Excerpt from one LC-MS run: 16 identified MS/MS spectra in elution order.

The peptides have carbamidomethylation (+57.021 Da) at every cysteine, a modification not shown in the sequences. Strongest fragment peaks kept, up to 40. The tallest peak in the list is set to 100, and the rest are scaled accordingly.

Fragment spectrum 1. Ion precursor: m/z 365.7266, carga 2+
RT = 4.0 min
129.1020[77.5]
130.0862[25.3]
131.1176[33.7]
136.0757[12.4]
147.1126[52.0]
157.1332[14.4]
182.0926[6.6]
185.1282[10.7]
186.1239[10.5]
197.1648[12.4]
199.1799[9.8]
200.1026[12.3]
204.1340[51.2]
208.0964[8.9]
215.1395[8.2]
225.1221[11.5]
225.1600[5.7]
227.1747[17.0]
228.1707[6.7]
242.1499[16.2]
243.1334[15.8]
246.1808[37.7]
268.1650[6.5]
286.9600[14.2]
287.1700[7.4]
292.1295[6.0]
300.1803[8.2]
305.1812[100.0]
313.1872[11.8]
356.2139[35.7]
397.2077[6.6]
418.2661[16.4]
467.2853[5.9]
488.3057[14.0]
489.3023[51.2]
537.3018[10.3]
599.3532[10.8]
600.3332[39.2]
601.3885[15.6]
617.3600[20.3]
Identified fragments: {"y1-H2O": 129.1020, "y1-NH3": 130.0862, "y1": 147.1126, "internal AI-CO": 157.1332, "internal AI": 185.1282, "y2-H2O": 186.1239, "internal QA": 200.1026, "y2": 204.1340, "internal IT": 215.1395, "b2-NH3": 225.1221, "b2": 242.1499, "y3-H2O": 287.1700, "y6-H2O^2": 300.1803, "y3": 305.1812, "b3": 313.1872, "y4": 418.2661, "y5": 489.3023, "y6-H2O": 599.3532, "y6-NH3": 600.3332, "y6": 617.3600}
Proposed sequence: IQAITGK (strong, 90%) / LQALTGK (very weak, 5%)
Precursor mass error: +0.2 ppm
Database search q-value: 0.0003

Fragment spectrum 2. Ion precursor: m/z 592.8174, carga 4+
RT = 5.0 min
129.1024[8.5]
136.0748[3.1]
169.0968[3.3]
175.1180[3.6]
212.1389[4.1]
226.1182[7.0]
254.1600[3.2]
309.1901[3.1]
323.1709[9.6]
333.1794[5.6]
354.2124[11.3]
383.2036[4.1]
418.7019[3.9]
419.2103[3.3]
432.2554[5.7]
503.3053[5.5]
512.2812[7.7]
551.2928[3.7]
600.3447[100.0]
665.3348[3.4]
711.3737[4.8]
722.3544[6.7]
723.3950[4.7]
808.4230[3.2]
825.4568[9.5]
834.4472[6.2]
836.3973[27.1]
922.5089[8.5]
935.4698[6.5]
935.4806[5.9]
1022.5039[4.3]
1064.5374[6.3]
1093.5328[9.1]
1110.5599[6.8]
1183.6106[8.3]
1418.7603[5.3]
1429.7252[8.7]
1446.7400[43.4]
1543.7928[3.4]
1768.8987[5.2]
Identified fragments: {"internal PA": 169.0968, "y1": 175.1180, "internal PQ": 226.1182, "b2": 254.1600, "internal PPQ": 323.1709, "internal AKPG": 354.2124, "b3": 383.2036, "b9^2": 418.7019, "y4": 432.2554, "b5": 551.2928, "y6": 600.3447, "b7": 665.3348, "y7-NH3": 711.3737, "b8": 722.3544, "y8-NH3": 808.4230, "y8": 825.4568, "b9": 836.3973, "y9": 922.5089, "b10": 935.4698, "b11": 1022.5039, "b12": 1093.5328, "b16-NH3": 1429.7252, "b16": 1446.7400, "b17": 1543.7928, "b19": 1768.8987}
Proposed sequence: RPEPAGGGNVSAKPGAPPQPAVSAR (very strong, 99%)
Precursor mass error: -0.1 ppm
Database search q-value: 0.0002

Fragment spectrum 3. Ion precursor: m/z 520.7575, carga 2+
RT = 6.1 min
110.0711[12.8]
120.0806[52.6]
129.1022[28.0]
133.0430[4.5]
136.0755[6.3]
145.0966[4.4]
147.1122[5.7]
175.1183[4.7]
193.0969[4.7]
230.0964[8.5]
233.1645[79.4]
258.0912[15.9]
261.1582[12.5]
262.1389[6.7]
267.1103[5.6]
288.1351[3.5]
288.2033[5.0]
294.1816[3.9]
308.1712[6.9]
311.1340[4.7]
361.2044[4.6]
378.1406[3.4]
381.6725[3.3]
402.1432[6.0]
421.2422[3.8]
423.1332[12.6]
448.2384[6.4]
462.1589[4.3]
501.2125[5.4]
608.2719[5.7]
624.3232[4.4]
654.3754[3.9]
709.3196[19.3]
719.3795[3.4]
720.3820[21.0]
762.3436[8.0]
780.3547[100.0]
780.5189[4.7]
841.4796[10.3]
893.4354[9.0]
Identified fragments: {"F immonium": 120.0806, "y1-H2O": 129.1022, "C(cam) immonium": 133.0430, "y1": 147.1122, "a2": 233.1645, "b2": 261.1582, "y2": 262.1389, "y3": 361.2044, "y7-H2O^2": 381.6725, "y4": 448.2384, "y5": 608.2719, "y6": 709.3196, "y7-H2O": 762.3436, "y7": 780.3547, "y8": 893.4354}
Proposed sequence: FIATCSVDK (very strong, 99%)
Precursor mass error: -0.4 ppm
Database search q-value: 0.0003

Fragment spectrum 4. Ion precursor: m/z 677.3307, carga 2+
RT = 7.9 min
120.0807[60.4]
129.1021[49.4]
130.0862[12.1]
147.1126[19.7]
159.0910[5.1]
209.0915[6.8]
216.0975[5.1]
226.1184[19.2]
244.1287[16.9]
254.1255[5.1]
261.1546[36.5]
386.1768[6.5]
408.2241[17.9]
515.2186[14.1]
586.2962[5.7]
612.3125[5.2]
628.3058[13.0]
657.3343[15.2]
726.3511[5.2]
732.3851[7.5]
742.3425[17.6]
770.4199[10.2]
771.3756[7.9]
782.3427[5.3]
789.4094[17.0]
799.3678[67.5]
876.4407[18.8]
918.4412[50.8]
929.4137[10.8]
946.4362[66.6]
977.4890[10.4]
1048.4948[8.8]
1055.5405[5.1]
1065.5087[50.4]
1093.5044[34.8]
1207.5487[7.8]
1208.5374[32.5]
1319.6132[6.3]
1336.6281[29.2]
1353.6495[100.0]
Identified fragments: {"F immonium": 120.0807, "y1-H2O": 129.1021, "y1-NH3": 130.0862, "y1": 147.1126, "y2-NH3": 244.1287, "b2-NH3": 254.1255, "y2": 261.1546, "b3": 386.1768, "y3": 408.2241, "b4": 515.2186, "y5": 612.3125, "b5": 628.3058, "y6": 726.3511, "b6": 742.3425, "a7": 771.3756, "b7-NH3": 782.3427, "b7": 799.3678, "a8": 918.4412, "b8-NH3": 929.4137, "b8": 946.4362, "y9-H2O": 1065.5087, "b9": 1093.5044, "b10": 1207.5487, "precursor": 1353.6495}
Proposed sequence: NRDELNGFFNK (very strong, 99%)
Precursor mass error: -0.3 ppm
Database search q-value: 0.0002

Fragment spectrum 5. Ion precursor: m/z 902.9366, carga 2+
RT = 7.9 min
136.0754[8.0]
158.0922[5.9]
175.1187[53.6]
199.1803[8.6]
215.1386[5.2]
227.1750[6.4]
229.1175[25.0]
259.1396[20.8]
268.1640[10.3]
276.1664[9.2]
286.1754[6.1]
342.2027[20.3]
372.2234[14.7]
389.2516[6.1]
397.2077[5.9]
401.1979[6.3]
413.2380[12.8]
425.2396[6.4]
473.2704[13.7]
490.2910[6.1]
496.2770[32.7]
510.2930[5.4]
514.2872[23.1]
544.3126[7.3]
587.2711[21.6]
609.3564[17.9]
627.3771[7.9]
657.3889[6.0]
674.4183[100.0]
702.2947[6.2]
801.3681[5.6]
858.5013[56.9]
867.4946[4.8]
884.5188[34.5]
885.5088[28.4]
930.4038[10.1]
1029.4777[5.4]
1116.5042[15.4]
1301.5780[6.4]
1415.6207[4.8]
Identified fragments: {"Y immonium": 136.0754, "y1-NH3": 158.0922, "y1": 175.1187, "a2": 199.1803, "b2": 227.1750, "b3-H2O": 372.2234, "y5": 587.2711, "y6": 702.2947, "y7": 801.3681, "y8": 930.4038, "y9": 1029.4777, "y10": 1116.5042, "y12": 1301.5780, "y13": 1415.6207}
Proposed sequence: ILYNGQSVEVDGHSMR (very strong, 99%)
Precursor mass error: +0.7 ppm
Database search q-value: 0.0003

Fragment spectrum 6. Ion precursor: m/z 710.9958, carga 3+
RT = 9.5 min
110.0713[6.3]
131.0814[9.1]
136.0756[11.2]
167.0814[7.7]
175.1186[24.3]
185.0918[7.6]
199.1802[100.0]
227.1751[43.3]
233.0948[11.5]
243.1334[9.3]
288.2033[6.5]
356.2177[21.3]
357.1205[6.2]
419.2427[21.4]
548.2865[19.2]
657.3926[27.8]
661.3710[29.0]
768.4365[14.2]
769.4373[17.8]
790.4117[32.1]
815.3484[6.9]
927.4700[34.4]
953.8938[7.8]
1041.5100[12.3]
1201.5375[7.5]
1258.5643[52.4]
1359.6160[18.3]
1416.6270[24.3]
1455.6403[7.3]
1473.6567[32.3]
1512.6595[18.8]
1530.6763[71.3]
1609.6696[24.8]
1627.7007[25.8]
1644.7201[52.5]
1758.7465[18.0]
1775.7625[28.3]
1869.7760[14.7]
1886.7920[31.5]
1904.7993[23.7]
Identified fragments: {"H immonium": 110.0713, "y1": 175.1186, "a2": 199.1802, "b2": 227.1751, "internal IE": 243.1334, "y2": 288.2033, "b3": 356.2177, "y3": 419.2427, "y4": 548.2865, "y5": 661.3710, "y6": 790.4117, "y7": 927.4700, "y8": 1041.5100, "y9": 1201.5375, "y10": 1258.5643, "y11": 1359.6160, "y12": 1416.6270, "y13-H2O": 1455.6403, "y13": 1473.6567, "y14-H2O": 1512.6595, "y14": 1530.6763, "y15-NH3": 1627.7007, "y15": 1644.7201, "y16-NH3": 1758.7465, "y16": 1775.7625, "y17-H2O": 1886.7920, "y17": 1904.7993}
Proposed sequence: LIEMNGGGTGCNHELEMIR (very strong, 99%)
Precursor mass error: -0.0 ppm
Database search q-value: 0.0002

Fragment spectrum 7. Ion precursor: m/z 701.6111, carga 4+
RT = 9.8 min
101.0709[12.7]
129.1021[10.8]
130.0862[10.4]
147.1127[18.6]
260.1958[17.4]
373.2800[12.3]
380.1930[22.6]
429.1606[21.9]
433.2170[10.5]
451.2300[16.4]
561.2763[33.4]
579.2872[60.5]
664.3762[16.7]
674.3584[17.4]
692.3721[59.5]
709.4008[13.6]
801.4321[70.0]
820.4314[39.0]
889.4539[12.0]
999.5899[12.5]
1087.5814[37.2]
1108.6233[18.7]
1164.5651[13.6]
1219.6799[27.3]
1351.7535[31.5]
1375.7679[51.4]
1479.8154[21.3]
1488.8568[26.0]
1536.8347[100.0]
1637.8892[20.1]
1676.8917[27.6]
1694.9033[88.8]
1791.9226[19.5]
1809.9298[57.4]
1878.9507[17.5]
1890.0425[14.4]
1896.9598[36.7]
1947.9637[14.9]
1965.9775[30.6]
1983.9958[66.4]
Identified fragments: {"Q immonium": 101.0709, "y1-H2O": 129.1021, "y1-NH3": 130.0862, "y1": 147.1127, "y2": 260.1958, "y3": 373.2800, "b3": 380.1930, "internal PSED": 429.1606, "b4-H2O": 433.2170, "b4": 451.2300, "b5-H2O": 561.2763, "b5": 579.2872, "a6": 664.3762, "b6-H2O": 674.3584, "b6": 692.3721, "y7": 801.4321, "b7": 820.4314, "b8-H2O": 889.4539, "y10": 1108.6233, "y12": 1351.7535, "y13": 1479.8154, "y14": 1536.8347, "y15": 1637.8892, "y16-H2O": 1676.8917, "y16": 1694.9033, "y17-H2O": 1791.9226, "y17": 1809.9298, "y18-H2O": 1878.9507, "y18": 1896.9598, "y19-H2O": 1965.9775, "y19": 1983.9958}
Proposed sequence: ELHAQLQSSDGTGQSRPPLPSEDLLK (very strong, 99%)
Precursor mass error: +0.2 ppm
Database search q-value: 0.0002

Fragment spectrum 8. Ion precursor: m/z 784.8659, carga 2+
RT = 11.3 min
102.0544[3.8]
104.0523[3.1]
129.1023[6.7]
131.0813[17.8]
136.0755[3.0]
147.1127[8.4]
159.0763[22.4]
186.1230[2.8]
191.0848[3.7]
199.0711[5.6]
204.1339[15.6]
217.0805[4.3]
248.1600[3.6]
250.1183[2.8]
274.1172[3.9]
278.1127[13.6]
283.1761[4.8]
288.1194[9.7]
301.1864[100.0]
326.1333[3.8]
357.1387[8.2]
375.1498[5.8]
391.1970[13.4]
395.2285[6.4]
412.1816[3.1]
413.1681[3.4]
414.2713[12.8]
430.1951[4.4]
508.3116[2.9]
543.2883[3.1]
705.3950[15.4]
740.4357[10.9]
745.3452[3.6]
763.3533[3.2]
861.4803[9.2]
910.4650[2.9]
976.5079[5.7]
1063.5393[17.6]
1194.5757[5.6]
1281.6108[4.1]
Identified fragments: {"E immonium": 102.0544, "M immonium": 104.0523, "y1-H2O": 129.1023, "a2": 131.0813, "y1": 147.1127, "b2": 159.0763, "y2-H2O": 186.1230, "internal ES-H2O": 199.0711, "y2": 204.1339, "internal ES": 217.0805, "y3-H2O": 283.1761, "b3": 288.1194, "y3": 301.1864, "b4-H2O": 357.1387, "b4": 375.1498, "internal VGSF": 391.1970, "y4": 414.2713, "y7": 705.3950, "y9": 861.4803, "y10": 976.5079, "y11": 1063.5393, "y12": 1194.5757, "y13": 1281.6108}
Proposed sequence: SAESMSDGVGSFLPGK (very strong, 99%)
Precursor mass error: -1.0 ppm
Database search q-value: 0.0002

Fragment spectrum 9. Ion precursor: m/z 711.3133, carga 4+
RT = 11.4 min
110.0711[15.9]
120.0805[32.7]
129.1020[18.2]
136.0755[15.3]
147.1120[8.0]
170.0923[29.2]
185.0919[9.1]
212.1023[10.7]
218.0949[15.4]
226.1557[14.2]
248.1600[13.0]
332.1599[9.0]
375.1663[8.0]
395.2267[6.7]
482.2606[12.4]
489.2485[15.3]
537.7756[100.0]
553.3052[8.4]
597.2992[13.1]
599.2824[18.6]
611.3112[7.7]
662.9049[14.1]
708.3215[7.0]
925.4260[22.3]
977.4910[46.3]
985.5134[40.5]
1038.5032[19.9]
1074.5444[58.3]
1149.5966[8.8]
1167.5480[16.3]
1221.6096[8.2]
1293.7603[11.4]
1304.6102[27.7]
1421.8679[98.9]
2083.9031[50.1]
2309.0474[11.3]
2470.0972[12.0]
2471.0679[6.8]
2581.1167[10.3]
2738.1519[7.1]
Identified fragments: {"H immonium": 110.0711, "F immonium": 120.0805, "y1-H2O": 129.1020, "Y immonium": 136.0755, "y1": 147.1120, "a2": 218.0949, "y2": 248.1600, "y3": 395.2267, "y4": 482.2606, "y9": 925.4260, "y10": 1038.5032, "y11": 1167.5480, "y12": 1304.6102, "y18": 2083.9031, "y20": 2309.0474}
Proposed sequence: NMQCPKPDCMYLHELGDEAASFTK (strong, 90%)
Precursor mass error: +0.4 ppm
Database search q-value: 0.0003

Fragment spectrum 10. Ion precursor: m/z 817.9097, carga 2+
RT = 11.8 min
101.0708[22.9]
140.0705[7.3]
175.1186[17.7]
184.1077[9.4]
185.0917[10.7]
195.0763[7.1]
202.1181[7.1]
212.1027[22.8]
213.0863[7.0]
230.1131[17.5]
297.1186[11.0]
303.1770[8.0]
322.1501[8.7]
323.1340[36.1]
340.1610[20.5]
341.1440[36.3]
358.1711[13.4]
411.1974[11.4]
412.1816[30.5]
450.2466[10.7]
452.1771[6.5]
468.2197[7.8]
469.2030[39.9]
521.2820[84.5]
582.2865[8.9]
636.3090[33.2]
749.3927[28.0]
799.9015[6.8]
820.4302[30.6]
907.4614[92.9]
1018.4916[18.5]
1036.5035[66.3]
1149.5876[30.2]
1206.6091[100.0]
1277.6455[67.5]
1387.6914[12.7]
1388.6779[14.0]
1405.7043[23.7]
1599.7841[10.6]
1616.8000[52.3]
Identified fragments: {"a1": 101.0708, "y1": 175.1186, "a2": 202.1181, "b2-H2O": 212.1027, "b2-NH3": 213.0863, "b2": 230.1131, "y2": 303.1770, "b3-H2O": 340.1610, "b3-NH3": 341.1440, "b3": 358.1711, "b4-H2O": 411.1974, "b4-NH3": 412.1816, "y3": 450.2466, "b5-H2O": 468.2197, "b5-NH3": 469.2030, "y4": 521.2820, "b6-NH3": 582.2865, "y5": 636.3090, "y6": 749.3927, "y7": 820.4302, "y8": 907.4614, "y9-H2O": 1018.4916, "y9": 1036.5035, "y10": 1149.5876, "y11": 1206.6091, "y12": 1277.6455, "y13-H2O": 1387.6914, "y13-NH3": 1388.6779, "y13": 1405.7043}
Proposed sequence: QTQAGLESAIDAFQR (very strong, 99%)
Precursor mass error: -0.7 ppm
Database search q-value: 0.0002

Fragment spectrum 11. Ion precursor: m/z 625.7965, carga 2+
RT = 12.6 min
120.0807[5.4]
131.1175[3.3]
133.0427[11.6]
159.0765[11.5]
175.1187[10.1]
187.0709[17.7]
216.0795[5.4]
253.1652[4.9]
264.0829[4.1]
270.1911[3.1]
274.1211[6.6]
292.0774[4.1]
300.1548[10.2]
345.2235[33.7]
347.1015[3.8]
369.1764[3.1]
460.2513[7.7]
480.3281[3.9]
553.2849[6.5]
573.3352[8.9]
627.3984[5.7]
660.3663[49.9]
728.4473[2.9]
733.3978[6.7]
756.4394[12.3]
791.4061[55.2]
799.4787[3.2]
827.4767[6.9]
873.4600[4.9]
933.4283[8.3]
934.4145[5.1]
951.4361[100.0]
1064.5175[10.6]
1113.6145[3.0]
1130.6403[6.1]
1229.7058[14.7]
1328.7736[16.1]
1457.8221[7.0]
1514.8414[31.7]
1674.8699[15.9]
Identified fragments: {"C(cam) immonium": 133.0427, "a2": 159.0765, "y1": 175.1187, "b2": 187.0709, "internal CM-CO": 264.0829, "y2-H2O": 270.1911, "internal IC": 274.1211, "internal CM": 292.0774, "b3": 300.1548, "y3": 345.2235, "y4": 460.2513, "y5": 573.3352, "y6": 660.3663, "y7": 791.4061, "y8-H2O": 933.4283, "y8-NH3": 934.4145, "y8": 951.4361, "y9": 1064.5175}
Proposed sequence: DAICMSLDGLR (very strong, 99%)
Precursor mass error: -0.8 ppm
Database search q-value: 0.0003

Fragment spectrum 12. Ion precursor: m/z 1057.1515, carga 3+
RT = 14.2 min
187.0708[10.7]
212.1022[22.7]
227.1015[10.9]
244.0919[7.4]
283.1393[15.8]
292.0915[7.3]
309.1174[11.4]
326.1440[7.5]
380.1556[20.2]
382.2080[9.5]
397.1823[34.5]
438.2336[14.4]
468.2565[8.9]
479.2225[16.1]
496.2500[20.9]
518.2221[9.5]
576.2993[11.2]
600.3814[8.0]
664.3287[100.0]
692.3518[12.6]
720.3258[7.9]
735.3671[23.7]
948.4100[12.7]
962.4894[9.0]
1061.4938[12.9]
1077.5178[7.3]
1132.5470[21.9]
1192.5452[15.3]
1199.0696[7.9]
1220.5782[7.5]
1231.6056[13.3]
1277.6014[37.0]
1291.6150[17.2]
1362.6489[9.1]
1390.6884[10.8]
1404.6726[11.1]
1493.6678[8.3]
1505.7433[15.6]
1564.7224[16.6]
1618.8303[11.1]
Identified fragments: {"b2": 187.0708, "b3": 244.0919, "y4": 576.2993, "internal PEIDQH": 720.3258, "y7": 948.4100, "y8": 1061.4938, "y18-NH3^2": 1077.5178, "y9": 1132.5470, "y20^2": 1199.0696, "y10": 1231.6056, "y11": 1362.6489, "y12": 1493.6678, "y13": 1564.7224}
Proposed sequence: GEGESANQPEIDQHLAMMVALQEDIQCR (strong, 90%)
Precursor mass error: +1.7 ppm
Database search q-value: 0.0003

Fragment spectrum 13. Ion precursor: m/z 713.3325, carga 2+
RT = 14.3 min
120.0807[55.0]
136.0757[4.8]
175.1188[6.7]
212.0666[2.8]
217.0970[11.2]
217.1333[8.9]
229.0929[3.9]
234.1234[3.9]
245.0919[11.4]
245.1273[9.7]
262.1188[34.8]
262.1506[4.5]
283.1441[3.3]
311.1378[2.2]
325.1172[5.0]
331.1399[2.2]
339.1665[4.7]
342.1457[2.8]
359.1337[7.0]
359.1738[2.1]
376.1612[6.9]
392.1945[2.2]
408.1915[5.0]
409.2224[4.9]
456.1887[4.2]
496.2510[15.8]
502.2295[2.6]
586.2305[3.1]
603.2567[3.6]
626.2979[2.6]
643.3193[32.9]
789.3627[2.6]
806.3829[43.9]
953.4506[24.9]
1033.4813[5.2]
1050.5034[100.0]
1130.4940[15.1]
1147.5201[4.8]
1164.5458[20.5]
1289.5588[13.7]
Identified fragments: {"F immonium": 120.0807, "Y immonium": 136.0757, "y1": 175.1188, "internal NN": 229.0929, "a2": 234.1234, "b2-NH3": 245.0919, "y2-NH3": 245.1273, "b2": 262.1188, "y2": 262.1506, "internal FY-CO": 283.1441, "internal FY": 311.1378, "b3-NH3": 359.1337, "internal NPF": 359.1738, "b3": 376.1612, "y3-NH3": 392.1945, "internal PFY": 408.1915, "y3": 409.2224, "b4-NH3": 456.1887, "y4": 496.2510, "b5-NH3": 603.2567, "y5-NH3": 626.2979, "y5": 643.3193, "y6-NH3": 789.3627, "y6": 806.3829, "y7": 953.4506, "y8-NH3": 1033.4813, "y8": 1050.5034, "y9-NH3": 1147.5201, "y9": 1164.5458}
Proposed sequence: FNNPFYFSFSR (very strong, 99%)
Precursor mass error: -0.6 ppm
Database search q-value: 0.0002

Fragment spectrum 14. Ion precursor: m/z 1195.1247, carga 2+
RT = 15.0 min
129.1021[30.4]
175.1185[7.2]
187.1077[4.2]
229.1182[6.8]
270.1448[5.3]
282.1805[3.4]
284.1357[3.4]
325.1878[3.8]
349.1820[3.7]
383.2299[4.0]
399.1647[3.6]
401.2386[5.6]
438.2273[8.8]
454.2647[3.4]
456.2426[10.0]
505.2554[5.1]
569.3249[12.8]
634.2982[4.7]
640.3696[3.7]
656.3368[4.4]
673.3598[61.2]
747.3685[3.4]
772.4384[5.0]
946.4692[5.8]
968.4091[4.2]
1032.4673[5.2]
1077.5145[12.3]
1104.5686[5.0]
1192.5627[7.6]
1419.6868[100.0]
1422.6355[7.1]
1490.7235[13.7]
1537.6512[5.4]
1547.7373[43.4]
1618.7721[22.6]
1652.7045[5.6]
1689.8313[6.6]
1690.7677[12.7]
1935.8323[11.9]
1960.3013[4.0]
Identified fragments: {"y1": 175.1185, "internal SV": 187.1077, "b3-H2O": 282.1805, "internal PNL": 325.1878, "y3": 349.1820, "internal SSLL": 401.2386, "b5-H2O": 456.2426, "b6-H2O": 569.3249, "y6-NH3": 656.3368, "y6": 673.3598, "y7": 772.4384, "y11": 1104.5686, "y14": 1419.6868, "y15": 1490.7235, "y16": 1547.7373, "y17": 1618.7721, "y18": 1689.8313}
Proposed sequence: LSVSSLLAAGAPMSSSASVPNLSSR (strong, 90%)
Precursor mass error: +1.2 ppm
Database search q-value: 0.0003

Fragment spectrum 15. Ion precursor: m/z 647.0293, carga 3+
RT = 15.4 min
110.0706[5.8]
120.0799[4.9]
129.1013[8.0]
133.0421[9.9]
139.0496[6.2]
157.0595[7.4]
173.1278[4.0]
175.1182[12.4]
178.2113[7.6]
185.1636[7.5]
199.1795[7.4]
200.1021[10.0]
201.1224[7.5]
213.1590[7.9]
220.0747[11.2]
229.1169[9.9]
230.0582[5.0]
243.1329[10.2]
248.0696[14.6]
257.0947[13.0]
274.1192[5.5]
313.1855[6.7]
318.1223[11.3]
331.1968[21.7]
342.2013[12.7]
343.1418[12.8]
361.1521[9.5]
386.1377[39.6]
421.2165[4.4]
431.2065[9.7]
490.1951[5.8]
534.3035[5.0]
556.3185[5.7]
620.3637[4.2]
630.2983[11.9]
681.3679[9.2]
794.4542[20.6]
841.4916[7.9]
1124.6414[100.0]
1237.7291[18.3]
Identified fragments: {"H immonium": 110.0706, "F immonium": 120.0799, "y1-H2O": 129.1013, "a1": 133.0421, "internal SL-CO": 173.1278, "internal VI-CO": 185.1636, "internal SL": 201.1224, "internal VI": 213.1590, "a2": 220.0747, "internal EV": 229.1169, "b2-H2O": 230.0582, "internal LE": 243.1329, "b2": 248.0696, "y3-H2O": 313.1855, "y3": 331.1968, "internal LEV": 342.2013, "b3-H2O": 343.1418, "b3": 361.1521, "internal PSVH": 421.2165, "b4": 490.1951, "internal PSVHI": 534.3035, "internal PSVHIF": 681.3679, "y7": 841.4916, "y10": 1124.6414, "y11": 1237.7291}
Proposed sequence: CSLEVILPSVHIFLPSK (strong, 90%)
Precursor mass error: +0.6 ppm
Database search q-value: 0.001

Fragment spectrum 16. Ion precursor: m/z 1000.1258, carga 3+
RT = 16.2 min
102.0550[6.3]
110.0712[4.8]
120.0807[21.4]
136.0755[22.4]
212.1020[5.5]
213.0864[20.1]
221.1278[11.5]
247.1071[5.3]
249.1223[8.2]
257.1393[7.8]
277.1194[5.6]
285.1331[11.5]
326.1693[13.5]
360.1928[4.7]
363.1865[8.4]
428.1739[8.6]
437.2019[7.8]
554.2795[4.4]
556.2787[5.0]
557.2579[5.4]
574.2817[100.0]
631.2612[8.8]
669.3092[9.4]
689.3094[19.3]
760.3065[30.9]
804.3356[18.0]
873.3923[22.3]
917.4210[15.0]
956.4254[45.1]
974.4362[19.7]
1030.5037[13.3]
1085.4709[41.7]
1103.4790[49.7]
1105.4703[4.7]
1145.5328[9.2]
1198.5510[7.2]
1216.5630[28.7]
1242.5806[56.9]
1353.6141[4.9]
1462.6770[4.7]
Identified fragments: {"E immonium": 102.0550, "H immonium": 110.0712, "F immonium": 120.0807, "Y immonium": 136.0755, "internal PN": 212.1020, "internal PD": 213.0864, "internal FT-CO": 221.1278, "internal FT": 249.1223, "a2": 257.1393, "internal FE": 277.1194, "b2": 285.1331, "internal PDL": 326.1693, "y3": 363.1865, "internal PNSE": 428.1739, "b7^2": 437.2019, "internal PDLLD": 554.2795, "y5-NH3": 557.2579, "y5": 574.2817, "b5": 631.2612, "internal PDLLDD": 669.3092, "y6": 689.3094, "b6": 760.3065, "y7": 804.3356, "b7": 873.3923, "y8": 917.4210, "b8-H2O": 956.4254, "b8": 974.4362, "y9": 1030.5037, "b9-H2O": 1085.4709, "b9": 1103.4790, "y10": 1145.5328, "b10-H2O": 1198.5510, "b10": 1216.5630, "y11": 1242.5806, "y12-H2O": 1353.6141}
Proposed sequence: HFTMNELTELYTFEPDLLDDPNSEK (very strong, 99%)
Precursor mass error: -1.1 ppm
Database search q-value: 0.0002

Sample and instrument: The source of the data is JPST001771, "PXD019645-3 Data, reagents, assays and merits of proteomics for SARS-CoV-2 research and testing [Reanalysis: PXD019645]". Recorded for this sample: material: cells. Enzyme: trypsin. Mass spectrometer: Orbitrap Fusion Lumos.